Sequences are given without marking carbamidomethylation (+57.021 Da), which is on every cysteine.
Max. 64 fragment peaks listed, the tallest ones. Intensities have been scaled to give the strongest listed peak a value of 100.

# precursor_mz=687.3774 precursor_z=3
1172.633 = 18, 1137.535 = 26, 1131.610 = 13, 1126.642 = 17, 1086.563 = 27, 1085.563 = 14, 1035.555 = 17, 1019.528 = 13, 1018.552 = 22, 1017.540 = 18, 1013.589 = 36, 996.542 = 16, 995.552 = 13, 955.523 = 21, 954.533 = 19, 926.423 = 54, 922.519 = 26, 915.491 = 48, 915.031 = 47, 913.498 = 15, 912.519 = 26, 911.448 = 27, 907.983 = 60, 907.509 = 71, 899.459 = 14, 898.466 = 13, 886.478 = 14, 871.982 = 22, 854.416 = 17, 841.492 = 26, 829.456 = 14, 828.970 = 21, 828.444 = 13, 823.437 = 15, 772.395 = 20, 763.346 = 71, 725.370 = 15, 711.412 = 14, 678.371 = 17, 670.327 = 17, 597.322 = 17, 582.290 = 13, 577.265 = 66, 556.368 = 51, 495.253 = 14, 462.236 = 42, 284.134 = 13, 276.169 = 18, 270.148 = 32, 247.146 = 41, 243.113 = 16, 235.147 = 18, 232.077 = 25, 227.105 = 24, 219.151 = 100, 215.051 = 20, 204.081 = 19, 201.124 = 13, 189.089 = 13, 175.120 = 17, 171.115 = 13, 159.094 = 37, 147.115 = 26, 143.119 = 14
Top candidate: FVASNQGALHIVQLSGGSFK
P(correct): 0.75
Identified fragments: 147.115: y_1 | 219.151: a_2 | 247.146: b_2 | 495.253: y_5 | 582.290: y_6 | 823.437: y_8 | 828.444: y_16^2+ | 898.466: y_18-H2O^2+ | 1018.552: y_10-NH3 | 1172.633: y_11

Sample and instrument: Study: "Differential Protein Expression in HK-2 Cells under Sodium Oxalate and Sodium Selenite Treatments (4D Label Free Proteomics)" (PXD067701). Sample origin: Homo sapiens. Conditions of this sample: strain: HK-2; material: cells. Proteins were digested with trypsin. Fragmentation: HCD; instrument: Q Exactive.